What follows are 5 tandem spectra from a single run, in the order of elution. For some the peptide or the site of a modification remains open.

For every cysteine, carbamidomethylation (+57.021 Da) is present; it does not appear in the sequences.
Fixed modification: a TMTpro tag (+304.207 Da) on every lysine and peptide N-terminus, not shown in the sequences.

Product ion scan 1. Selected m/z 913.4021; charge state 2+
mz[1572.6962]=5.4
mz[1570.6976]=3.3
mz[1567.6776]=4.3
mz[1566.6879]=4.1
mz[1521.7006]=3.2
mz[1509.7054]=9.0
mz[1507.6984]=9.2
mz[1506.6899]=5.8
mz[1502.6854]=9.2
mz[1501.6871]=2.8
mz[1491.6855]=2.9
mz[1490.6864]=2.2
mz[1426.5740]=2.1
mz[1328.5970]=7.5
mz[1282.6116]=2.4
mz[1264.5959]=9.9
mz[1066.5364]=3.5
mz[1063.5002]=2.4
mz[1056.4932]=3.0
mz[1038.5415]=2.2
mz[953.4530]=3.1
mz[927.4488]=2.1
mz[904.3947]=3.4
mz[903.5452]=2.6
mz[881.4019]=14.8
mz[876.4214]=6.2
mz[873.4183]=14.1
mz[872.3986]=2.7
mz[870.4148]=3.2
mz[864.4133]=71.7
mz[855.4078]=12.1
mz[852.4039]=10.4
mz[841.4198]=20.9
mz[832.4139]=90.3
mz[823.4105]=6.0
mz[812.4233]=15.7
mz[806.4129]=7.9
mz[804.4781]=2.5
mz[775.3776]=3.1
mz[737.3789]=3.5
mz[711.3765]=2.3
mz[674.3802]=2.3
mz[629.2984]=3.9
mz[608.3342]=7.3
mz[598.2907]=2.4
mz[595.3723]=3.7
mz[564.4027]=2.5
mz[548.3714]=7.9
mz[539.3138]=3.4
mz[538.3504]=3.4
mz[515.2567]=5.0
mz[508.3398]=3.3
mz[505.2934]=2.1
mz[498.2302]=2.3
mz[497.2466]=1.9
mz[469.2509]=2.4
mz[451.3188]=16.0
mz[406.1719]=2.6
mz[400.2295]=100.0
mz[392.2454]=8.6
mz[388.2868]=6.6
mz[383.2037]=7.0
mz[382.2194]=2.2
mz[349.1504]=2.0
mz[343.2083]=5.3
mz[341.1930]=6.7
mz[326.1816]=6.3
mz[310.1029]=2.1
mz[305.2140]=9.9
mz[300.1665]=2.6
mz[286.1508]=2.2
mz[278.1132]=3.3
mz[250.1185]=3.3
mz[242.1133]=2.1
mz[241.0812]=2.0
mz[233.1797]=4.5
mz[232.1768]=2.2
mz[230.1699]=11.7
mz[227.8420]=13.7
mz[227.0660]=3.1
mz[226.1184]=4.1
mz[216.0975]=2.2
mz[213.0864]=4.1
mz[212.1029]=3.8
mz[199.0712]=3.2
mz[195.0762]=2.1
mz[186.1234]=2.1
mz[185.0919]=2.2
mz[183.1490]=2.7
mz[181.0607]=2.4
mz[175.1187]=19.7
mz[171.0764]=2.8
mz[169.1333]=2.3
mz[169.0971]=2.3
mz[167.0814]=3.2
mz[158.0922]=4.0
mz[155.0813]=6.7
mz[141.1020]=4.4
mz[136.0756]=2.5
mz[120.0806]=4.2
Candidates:
* SFS[Phospho]EDTLM[Oxidation]DGPAR	secure
Protein's organism: Homo sapiens; Precursor neutral mass: 1824.790 Da
Explained peaks: {"175.12": "y1", "343.21": "y3", "400.23": "y4", "515.26": "y5", "775.38": "y7", "876.42": "y8", "392.25": "b1", "539.31": "b2", "1426.57": "b9", "158.09": "y1-NH3", "326.18": "y3-NH3", "382.22": "y4-H2O", "383.20": "y4-NH3", "497.25": "y5-H2O", "498.23": "y5-NH3", "598.29": "y6-CH4SO", "711.38": "y7-CH4SO", "812.42": "y8-CH4SO", "927.45": "y9-CH4SO", "1056.49": "y10-CH4SO", "608.33": "b3-H3PO4", "737.38": "b4-H3PO4", "852.40": "b5-H3PO4", "953.45": "b6-H3PO4", "1066.54": "b7-H3PO4", "1328.60": "b9-H3PO4", "864.41": "parent-H3PO4²⁺", "881.40": "parent-CH4SO²⁺", "904.39": "parent-H2O²⁺", "226.12": "internal GPA", "120.08": "imm(F)", "305.21": "intact tag"}

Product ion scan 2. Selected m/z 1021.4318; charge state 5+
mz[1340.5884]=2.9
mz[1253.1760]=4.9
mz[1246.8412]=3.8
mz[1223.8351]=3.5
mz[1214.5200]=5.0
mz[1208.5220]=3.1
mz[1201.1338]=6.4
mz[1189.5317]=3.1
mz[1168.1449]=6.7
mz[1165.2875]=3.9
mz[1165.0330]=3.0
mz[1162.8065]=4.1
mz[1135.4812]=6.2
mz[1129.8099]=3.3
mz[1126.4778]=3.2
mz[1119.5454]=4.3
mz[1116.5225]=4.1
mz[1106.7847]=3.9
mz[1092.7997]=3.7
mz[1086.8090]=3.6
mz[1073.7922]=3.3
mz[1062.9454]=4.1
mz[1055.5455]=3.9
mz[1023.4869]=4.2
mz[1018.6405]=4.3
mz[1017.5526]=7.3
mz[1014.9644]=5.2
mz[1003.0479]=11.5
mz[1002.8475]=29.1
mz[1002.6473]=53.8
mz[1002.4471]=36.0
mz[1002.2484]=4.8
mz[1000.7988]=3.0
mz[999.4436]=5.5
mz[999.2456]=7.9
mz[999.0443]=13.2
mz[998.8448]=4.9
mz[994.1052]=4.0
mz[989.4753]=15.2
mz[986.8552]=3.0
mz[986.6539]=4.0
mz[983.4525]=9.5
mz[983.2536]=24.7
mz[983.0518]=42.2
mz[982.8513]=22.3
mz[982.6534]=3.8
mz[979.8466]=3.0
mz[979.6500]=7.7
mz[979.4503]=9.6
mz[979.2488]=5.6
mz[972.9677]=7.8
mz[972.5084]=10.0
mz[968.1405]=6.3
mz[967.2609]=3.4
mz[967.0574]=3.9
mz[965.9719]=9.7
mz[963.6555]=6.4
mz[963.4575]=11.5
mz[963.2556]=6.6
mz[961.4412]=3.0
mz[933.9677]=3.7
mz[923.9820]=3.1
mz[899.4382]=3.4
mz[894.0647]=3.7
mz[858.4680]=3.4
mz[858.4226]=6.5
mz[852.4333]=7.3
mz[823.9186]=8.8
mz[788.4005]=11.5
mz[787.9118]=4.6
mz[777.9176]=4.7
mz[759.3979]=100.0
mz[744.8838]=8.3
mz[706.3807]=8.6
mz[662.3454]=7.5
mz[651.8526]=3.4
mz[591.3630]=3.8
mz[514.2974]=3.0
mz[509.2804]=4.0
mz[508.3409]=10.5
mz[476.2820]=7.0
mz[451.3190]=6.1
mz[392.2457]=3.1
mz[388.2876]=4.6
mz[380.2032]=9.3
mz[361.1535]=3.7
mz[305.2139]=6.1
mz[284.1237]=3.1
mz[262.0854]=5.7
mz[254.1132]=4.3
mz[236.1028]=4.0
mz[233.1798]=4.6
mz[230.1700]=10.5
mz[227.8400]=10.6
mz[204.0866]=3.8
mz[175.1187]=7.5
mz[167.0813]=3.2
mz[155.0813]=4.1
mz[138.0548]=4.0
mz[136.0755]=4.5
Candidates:
* GEKEETEYEYSGS[Phospho]EEEDDSHGEEGEPSS[Phospho]IM[Oxidation]NVPGESTLR	outside chance
* GEKEETEYEYSGSEEEDDS[Phospho]HGEEGEPSS[Phospho]IM[Oxidation]NVPGESTLR	outside chance
* GEKEETEYEYSGSEEEDDSHGEEGEPS[Phospho]S[Phospho]IM[Oxidation]NVPGESTLR	outside chance
* GEKEETEYEYSGS[Phospho]EEEDDSHGEEGEPS[Phospho]SIM[Oxidation]NVPGESTLR	outside chance
Same sequence; the site is what is uncertain.
Precursor neutral mass: 5102.123 Da
Explained peaks (first sequence): {"175.12": "y1", "476.28": "y4", "662.35": "y6", "759.40": "y7", "380.20": "y7²⁺", "858.47": "y8", "972.51": "y9", "1119.55": "y10", "706.38": "b7²⁺", "787.91": "b8²⁺", "852.43": "b9²⁺", "933.97": "b10²⁺", "1055.55": "y10-CH4SO", "284.12": "internal GEP", "361.15": "internal M[Oxidation]NV", "136.08": "imm(Y)", "305.21": "intact tag"}

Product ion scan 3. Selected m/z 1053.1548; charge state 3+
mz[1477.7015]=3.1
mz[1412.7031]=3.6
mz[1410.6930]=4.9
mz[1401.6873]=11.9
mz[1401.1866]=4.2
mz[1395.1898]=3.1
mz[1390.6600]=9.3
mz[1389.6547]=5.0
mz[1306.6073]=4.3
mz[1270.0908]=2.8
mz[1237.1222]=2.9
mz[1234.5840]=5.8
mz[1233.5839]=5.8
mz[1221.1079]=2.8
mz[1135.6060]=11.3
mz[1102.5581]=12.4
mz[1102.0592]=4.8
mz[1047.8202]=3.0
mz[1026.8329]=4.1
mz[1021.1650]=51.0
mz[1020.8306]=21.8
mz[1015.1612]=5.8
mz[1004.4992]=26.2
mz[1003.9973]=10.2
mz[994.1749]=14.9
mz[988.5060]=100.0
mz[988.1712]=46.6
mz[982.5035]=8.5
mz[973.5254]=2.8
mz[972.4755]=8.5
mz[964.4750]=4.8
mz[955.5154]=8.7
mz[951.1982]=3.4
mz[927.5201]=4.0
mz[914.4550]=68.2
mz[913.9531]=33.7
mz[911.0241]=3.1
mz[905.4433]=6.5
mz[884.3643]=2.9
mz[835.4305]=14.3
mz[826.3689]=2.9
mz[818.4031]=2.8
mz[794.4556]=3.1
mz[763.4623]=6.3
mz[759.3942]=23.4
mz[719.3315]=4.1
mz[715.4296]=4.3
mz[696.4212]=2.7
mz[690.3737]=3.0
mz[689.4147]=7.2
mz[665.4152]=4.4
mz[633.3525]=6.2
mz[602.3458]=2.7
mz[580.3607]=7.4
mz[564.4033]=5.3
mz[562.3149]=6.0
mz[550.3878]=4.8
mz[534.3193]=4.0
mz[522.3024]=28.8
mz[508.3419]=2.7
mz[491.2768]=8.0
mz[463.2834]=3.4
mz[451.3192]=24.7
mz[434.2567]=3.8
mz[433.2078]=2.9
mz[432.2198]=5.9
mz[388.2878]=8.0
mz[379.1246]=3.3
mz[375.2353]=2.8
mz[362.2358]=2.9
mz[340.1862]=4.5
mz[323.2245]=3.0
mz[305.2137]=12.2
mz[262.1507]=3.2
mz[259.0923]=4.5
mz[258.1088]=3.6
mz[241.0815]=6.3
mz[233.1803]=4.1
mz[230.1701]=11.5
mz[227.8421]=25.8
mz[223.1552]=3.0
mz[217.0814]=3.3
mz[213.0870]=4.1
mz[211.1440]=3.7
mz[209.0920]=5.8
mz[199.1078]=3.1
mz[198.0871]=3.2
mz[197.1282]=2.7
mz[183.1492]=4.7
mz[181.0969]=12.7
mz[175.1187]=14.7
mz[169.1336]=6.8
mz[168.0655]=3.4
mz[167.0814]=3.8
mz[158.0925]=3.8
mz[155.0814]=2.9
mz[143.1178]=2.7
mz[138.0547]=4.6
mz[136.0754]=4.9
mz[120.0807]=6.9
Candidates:
* GEAAGS[Phospho]PVPT[Phospho]PPRSPAQEEPTDFLSR	probable
Protein's organism: Homo sapiens; Precursor neutral mass: 3156.443 Da
Explained peaks: {"175.12": "y1", "262.15": "y2", "375.24": "y3", "522.30": "y4", "835.43": "y7", "964.48": "y8", "1389.65": "y12", "913.95": "y16²⁺", "362.24": "b1", "491.28": "b2", "562.31": "b3", "633.35": "b4", "690.37": "b5", "158.09": "y1-NH3", "818.40": "y7-NH3", "905.44": "y16-NH3²⁺", "1004.00": "y18-H3PO4²⁺", "1102.06": "y20-H3PO4²⁺", "759.39": "b6-H3PO4", "955.52": "b8-H3PO4", "1233.58": "b10-H3PO4", "463.28": "a2", "534.32": "a3", "120.08": "imm(F)", "305.21": "intact tag", "914.46": "y16²⁺ 13C", "1102.56": "y20-H3PO4²⁺ 13C", "1234.58": "b10-H3PO4 13C"}

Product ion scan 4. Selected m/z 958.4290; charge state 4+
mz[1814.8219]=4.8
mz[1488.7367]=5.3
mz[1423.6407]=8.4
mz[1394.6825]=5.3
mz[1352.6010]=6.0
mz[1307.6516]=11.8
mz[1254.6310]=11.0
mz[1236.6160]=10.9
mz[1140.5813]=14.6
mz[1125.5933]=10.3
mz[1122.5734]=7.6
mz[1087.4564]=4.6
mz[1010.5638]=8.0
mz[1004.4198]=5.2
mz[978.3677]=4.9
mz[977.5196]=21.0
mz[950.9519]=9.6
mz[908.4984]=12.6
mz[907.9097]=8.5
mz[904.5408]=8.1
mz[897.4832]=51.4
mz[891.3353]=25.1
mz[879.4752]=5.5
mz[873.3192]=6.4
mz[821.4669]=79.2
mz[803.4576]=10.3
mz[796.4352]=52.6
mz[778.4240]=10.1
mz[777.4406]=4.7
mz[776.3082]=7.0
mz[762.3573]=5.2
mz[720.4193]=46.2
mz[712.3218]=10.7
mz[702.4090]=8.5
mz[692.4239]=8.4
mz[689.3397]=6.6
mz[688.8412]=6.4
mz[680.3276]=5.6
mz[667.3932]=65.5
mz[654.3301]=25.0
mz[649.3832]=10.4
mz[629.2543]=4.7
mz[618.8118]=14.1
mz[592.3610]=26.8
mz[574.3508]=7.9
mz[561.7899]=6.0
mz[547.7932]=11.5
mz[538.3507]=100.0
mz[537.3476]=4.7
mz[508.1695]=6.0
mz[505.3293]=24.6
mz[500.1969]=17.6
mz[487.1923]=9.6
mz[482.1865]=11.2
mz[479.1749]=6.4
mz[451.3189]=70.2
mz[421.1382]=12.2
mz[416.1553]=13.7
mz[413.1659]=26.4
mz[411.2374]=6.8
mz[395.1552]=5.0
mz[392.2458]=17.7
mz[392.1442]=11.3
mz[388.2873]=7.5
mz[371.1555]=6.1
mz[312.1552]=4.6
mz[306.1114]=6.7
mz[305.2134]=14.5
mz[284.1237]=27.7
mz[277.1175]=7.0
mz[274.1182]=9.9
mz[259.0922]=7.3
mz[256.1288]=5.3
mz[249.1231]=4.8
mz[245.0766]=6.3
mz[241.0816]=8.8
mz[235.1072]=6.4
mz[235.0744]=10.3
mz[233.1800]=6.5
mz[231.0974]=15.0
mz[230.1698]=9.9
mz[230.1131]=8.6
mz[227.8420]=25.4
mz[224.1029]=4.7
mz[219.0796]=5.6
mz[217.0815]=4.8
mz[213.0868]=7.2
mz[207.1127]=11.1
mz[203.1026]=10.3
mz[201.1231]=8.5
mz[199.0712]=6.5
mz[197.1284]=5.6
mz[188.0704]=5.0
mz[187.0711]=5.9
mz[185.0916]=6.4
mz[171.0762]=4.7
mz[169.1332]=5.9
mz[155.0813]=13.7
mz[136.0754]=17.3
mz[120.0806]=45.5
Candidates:
* SLSQTSS[Phospho]YNASM[Oxidation]ADSPGEESFEDLTEESK	probable
Protein's organism: Homo sapiens; Precursor neutral mass: 3829.687 Da
Explained peaks: {"451.32": "y1", "538.35": "y2", "667.39": "y3", "796.44": "y4", "897.48": "y5", "1010.56": "y6", "1125.59": "y7", "1254.63": "y8", "1488.74": "y10", "950.95": "y14²⁺", "392.25": "b1", "505.33": "b2", "592.36": "b3", "720.42": "b4", "821.47": "b5", "908.50": "b6", "1352.60": "b9", "1423.64": "b10", "649.38": "y3-H2O", "778.42": "y4-H2O", "879.48": "y5-H2O", "1236.62": "y8-H2O", "618.81": "y8-H2O²⁺", "574.35": "b3-H2O", "702.41": "b4-H2O", "803.46": "b5-H2O", "977.52": "b7-H3PO4", "1140.58": "b8-H3PO4", "692.42": "a4", "155.08": "internal PG", "185.09": "internal SP", "187.07": "internal AD", "199.07": "internal ES-H2O", "201.12": "internal LS", "203.10": "internal TE-CO", "207.11": "internal SF-CO", "213.09": "internal TE-H2O", "217.08": "internal ES", "219.08": "internal M[Oxidation]A", "230.11": "internal QT", "231.10": "internal TE", "235.07": "internal SM[Oxidation]", "235.11": "internal SF", "241.08": "internal EE-H2O", "245.08": "internal ED", "249.12": "internal FE-CO", "259.09": "internal EE", "277.12": "internal FE", "284.12": "internal PGE", "306.11": "internal ASM[Oxidation]", "371.16": "internal ADSP", "392.14": "internal FED", "413.17": "internal PGEE", "421.14": "internal SM[Oxidation]AD", "479.17": "internal SFED", "500.20": "internal PGEES", "120.08": "imm(F)", "136.08": "imm(Y)", "305.21": "intact tag"}

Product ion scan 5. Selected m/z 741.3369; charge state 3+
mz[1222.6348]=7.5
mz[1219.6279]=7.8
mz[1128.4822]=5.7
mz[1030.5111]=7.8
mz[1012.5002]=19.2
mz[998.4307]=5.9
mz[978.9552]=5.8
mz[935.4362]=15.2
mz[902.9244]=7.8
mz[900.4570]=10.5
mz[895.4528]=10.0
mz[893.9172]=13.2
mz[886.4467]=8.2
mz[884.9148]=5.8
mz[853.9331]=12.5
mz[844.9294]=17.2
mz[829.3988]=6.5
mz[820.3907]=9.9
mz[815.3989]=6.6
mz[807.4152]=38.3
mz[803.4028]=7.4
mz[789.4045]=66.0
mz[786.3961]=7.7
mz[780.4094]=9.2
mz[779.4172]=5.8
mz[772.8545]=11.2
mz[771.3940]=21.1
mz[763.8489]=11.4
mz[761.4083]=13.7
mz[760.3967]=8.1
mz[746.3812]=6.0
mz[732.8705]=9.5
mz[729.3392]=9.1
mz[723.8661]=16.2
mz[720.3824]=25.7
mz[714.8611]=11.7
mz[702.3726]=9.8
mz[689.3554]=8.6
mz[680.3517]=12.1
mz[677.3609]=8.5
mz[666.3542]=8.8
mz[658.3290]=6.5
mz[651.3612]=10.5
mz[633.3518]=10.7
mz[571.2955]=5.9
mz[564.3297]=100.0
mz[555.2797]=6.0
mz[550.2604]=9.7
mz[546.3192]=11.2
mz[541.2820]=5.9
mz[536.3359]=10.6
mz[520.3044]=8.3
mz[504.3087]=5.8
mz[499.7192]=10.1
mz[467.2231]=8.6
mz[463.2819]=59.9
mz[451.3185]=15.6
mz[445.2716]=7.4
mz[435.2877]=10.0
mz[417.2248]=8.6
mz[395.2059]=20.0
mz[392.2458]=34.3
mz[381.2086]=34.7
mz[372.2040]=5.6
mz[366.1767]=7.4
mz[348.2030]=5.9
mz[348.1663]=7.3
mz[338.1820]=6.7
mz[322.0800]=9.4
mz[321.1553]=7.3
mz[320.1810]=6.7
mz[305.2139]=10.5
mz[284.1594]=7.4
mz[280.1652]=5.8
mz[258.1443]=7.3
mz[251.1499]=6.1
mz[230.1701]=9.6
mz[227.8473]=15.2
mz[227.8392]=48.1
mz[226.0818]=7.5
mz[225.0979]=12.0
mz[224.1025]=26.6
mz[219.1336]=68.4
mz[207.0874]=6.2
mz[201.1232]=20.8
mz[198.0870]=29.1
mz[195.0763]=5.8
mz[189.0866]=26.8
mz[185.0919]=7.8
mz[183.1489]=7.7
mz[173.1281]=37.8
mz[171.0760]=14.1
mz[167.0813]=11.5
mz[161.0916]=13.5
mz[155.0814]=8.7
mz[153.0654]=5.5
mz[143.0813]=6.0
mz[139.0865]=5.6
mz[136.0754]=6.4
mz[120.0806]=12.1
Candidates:
* SATSSS[Phospho]PGS[Phospho]PLHSLETSL	uncertain
* SATSS[Phospho]SPGS[Phospho]PLHSLETSL	outside chance
Same sequence; the site is what is uncertain.
Precursor neutral mass: 2220.989 Da
Explained peaks (first sequence): {"219.13": "y2", "320.18": "y3", "786.40": "y7", "392.25": "b1", "463.28": "b2", "564.33": "b3", "651.36": "b4", "201.12": "y2-H2O", "1219.63": "y12-H3PO4", "445.27": "b2-H2O", "546.32": "b3-H2O", "633.35": "b4-H2O", "720.38": "b5-H2O", "807.42": "b6-H3PO4", "1128.48": "b9-H3PO4", "902.92": "b15-H3PO4²⁺", "435.29": "a2", "536.34": "a3", "322.08": "internal S[Phospho]PG", "338.18": "internal LHS", "348.20": "internal PLH", "467.22": "internal HSLE", "677.36": "internal PLHSLE", "305.21": "intact tag"}

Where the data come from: The sample under study is from Homo sapiens. The study identifies TBK1 phosphorylation targets linked to ALS/FTD by comparing isogenic induced pluripotent stem cell lines with different TBK1 genotypes, both as proliferating stem cells and as induced excitatory neurons. Samples were multiplexed with TMTpro 18-plex labels and analysed by phosphoproteomics normalised to protein abundance. The sample: method: TMTpro 18-plex, Orbitrap HCD MS2. Proteins were digested with trypsin. The technique used to fragment the peptides was HCD.